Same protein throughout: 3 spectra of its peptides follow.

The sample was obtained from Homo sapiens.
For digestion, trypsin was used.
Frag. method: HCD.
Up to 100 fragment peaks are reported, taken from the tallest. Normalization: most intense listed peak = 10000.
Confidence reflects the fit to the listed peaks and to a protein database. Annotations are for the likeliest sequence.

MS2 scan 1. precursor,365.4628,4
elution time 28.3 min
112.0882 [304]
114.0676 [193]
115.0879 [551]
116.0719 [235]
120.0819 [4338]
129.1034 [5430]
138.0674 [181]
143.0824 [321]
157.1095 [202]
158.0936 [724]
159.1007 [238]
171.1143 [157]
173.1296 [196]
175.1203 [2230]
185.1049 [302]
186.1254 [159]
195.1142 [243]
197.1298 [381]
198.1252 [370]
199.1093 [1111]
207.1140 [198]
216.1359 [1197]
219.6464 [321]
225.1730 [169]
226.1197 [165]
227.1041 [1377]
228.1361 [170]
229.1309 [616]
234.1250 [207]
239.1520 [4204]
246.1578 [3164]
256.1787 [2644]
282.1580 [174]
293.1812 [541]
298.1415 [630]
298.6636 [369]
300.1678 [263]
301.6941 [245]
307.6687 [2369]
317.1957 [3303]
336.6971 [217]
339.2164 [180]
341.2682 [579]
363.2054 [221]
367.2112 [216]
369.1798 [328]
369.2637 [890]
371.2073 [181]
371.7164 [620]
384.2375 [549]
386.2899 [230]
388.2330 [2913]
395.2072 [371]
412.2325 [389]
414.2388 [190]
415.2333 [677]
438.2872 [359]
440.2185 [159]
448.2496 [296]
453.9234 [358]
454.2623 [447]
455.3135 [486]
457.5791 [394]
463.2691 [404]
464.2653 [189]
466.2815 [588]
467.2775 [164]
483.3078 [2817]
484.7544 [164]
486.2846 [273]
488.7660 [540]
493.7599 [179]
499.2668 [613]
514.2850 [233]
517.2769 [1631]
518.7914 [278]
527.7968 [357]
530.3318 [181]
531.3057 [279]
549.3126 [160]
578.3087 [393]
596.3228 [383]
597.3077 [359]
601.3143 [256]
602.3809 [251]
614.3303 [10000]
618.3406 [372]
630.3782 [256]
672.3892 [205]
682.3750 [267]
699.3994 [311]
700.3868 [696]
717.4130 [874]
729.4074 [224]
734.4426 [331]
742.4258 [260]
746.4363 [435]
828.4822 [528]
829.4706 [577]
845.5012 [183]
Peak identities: {"y1 +R": 175.12, "y2 +A": 246.16, "y3 +A": 317.20, "y3(2+)": 159.10, "y4 +A": 388.23, "y5 +E": 517.28, "y6 +P": 614.33, "y6(2+)": 307.67, "y7 +K": 742.43, "y7(2+)": 371.72, "y8(2+) +S": 415.23, "y9(2+) +F": 488.77, "y12(3+) +RIN": 453.92, "b2 +VR": 256.18, "b3 +I": 369.26, "b4 +N": 483.31, "b5 +F": 630.38, "b6 +S": 717.41, "b7 +K": 845.50, "y1-18": 157.11, "y1-17": 158.09, "y2-17": 229.13, "y3-17": 300.17, "y4-17": 371.21, "y5-18": 499.27, "y6-18": 596.32, "y6-17": 597.31, "y6-18(2+)": 298.66, "y7-17(2+)": 363.21, "b2-17": 239.15, "b4-17": 466.28, "b6-18": 699.40, "b6-17": 700.39, "b7-17": 828.48, "b8-17(2+)": 463.27, "b9-17(2+)": 527.80, "a3": 341.27, "a4": 455.31, "a5": 602.38, "AA-28 internal": 115.09, "AA internal": 143.08, "SK-18 internal": 198.13, "PE-28 internal": 199.11, "SK internal": 216.14, "PE internal": 227.10, "IN internal": 228.14, "PEA internal": 298.14, "PEAA internal": 369.18, "RIN internal": 384.24, "PEAAA internal": 440.22, "RINF internal": 531.31, "immonium R-17": 112.09, "immonium F": 120.08, "y12(3+) iso1": 454.26}
Top candidate: VRINFSKPEAAAR
Probability correct: 99%

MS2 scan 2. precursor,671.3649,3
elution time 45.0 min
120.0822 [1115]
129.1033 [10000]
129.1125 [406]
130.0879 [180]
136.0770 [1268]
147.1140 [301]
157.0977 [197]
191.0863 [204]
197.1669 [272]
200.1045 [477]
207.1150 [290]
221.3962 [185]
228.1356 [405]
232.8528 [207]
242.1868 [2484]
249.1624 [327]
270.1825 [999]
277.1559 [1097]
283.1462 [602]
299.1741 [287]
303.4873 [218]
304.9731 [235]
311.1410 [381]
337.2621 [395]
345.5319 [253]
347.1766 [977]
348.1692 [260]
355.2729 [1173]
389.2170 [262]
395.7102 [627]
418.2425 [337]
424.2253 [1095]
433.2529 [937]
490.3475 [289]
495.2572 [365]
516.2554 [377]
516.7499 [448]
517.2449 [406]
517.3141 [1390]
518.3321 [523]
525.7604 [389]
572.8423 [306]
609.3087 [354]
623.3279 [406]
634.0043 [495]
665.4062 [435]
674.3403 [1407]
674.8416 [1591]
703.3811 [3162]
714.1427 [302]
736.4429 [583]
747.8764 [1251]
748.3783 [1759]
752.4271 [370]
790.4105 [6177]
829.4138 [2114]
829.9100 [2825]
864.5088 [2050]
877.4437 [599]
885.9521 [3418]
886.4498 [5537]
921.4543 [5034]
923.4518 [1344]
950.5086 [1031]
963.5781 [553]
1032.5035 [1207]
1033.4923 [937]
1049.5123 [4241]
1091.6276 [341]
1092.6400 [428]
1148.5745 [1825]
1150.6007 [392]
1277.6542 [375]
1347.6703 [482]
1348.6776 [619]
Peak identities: {"y1 +K": 147.11, "y3 +RD": 418.24, "y4 +V": 517.31, "y6 +GE": 703.38, "y7 +S": 790.41, "y7(2+)": 395.71, "y8 +M": 921.45, "y9 +Q": 1049.51, "y10 +V": 1148.57, "y12 +AQ": 1347.67, "y12(2+)": 674.34, "y13(2+) +F": 747.88, "y14(2+) +Y": 829.41, "y15(2+) +L": 885.95, "b2 +LK": 242.19, "b3 +L": 355.27, "b4 +Y": 518.33, "b5 +F": 665.41, "b6 +A": 736.44, "b7 +Q": 864.51, "b8 +V": 963.58, "b9 +Q": 1091.63, "b13(2+)": 748.38, "y1-18": 129.10, "y1-17": 130.09, "y9-17": 1032.50, "y9-18(2+)": 516.26, "y9-17(2+)": 516.75, "y15-17(2+)": 877.44, "b3-18": 337.26, "AQ internal": 200.10, "QV internal": 228.14, "LY-28 internal": 249.16, "LY internal": 277.16, "YF-28 internal": 283.15, "AQV internal": 299.17, "YF internal": 311.14, "FAQ internal": 347.18, "LYF internal": 424.23, "immonium F": 120.08, "immonium Y": 136.08, "y12(2+) iso1": 674.84, "y14(2+) iso1": 829.91, "y15(2+) iso1": 886.45, "b9 iso1": 1092.64, "y12 iso1": 1348.68}
Top candidate: LKLYFAQVQMSGEVRDK
Probability correct: 99%

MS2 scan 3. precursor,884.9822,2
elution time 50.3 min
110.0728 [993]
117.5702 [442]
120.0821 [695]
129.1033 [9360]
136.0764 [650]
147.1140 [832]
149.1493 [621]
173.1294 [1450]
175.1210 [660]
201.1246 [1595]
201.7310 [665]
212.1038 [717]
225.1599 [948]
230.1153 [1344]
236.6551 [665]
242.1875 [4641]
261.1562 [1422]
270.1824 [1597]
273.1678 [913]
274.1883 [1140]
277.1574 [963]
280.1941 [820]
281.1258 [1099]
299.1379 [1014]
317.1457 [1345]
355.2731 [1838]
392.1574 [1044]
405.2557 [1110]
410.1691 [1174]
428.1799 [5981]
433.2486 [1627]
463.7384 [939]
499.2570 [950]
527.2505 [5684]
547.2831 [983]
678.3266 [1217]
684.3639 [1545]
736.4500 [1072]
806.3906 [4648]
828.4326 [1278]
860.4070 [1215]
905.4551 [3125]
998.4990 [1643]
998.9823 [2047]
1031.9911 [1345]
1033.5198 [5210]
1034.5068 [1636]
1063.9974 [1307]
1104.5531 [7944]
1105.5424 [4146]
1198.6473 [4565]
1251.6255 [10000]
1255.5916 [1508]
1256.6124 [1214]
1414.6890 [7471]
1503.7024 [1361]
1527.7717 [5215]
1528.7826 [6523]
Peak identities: {"y1 +R": 175.12, "y2 +V": 274.19, "y5 +SGE": 547.28, "y6 +M": 678.33, "y7 +Q": 806.39, "y8 +V": 905.46, "y9 +Q": 1033.52, "y10 +A": 1104.55, "y11 +F": 1251.63, "y12 +Y": 1414.69, "y13 +L": 1527.77, "y14(2+) +K": 828.43, "b2 +LK": 242.19, "b3 +L": 355.27, "b6 +YFA": 736.45, "b2-17": 225.16, "LY internal": 277.16, "immonium F": 120.08, "immonium Y": 136.08, "y13 iso1": 1528.78}
Top candidate: LKLYFAQVQMSGEVR
Probability correct: 99%

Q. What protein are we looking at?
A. Calcipressin-3 (RCAN3, Q9UKA8).

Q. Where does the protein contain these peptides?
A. VRINFSKPEAAAR (90-102), LKLYFAQVQMSGEVR (117-131), LKLYFAQVQMSGEVRDK (117-133).

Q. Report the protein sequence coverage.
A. 30 of the 241 residues, or 12%.